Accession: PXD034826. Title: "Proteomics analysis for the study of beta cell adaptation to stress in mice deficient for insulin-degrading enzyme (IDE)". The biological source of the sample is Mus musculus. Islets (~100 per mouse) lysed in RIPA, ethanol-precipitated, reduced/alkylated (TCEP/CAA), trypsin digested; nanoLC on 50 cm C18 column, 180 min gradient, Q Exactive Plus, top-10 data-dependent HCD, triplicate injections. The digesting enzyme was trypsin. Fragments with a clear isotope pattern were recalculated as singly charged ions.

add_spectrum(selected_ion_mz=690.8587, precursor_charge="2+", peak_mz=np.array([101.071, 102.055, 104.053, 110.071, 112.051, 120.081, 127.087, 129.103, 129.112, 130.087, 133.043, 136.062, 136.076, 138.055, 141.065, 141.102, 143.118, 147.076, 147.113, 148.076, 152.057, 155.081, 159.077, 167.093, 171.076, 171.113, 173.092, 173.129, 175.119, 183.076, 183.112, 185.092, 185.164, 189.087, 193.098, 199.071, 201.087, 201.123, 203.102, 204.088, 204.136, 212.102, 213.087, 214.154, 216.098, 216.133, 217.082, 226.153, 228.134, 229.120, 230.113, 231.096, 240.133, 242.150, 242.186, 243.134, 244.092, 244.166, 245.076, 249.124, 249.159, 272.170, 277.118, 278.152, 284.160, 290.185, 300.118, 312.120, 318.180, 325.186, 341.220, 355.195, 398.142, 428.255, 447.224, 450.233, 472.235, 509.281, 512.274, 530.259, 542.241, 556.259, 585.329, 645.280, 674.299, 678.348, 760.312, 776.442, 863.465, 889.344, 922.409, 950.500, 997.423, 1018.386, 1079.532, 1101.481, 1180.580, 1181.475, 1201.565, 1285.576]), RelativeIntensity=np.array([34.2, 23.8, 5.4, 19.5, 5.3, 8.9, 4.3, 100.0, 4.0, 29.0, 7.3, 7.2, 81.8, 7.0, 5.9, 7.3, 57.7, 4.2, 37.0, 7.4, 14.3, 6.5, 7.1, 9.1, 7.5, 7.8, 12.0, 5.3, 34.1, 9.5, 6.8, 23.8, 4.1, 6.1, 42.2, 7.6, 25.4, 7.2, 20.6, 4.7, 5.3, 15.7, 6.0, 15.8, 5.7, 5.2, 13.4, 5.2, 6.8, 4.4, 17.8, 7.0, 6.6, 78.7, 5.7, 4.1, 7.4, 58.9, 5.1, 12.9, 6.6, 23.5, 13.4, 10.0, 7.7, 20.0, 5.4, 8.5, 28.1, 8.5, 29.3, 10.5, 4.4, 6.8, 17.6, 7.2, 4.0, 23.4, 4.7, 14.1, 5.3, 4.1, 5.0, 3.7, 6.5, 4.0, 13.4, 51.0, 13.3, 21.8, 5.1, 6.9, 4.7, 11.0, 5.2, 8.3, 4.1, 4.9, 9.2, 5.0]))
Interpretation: ISTESSPGLPAH[Carbamidomethyl]K (confidence 40%) / anything else (confidence 60%)
Identified fragments: y1-18 (129.103), y7 (776.442), y1 (147.113), y1-17 (130.087), Imm-E (102.055), y4 (509.281), Imm-H (110.071), y8 (863.465), b3-18 (284.160), b2 (201.123), y9 (950.500), b2-18 (183.112), a2 (173.129), y10 (1079.532), y11 (1180.580)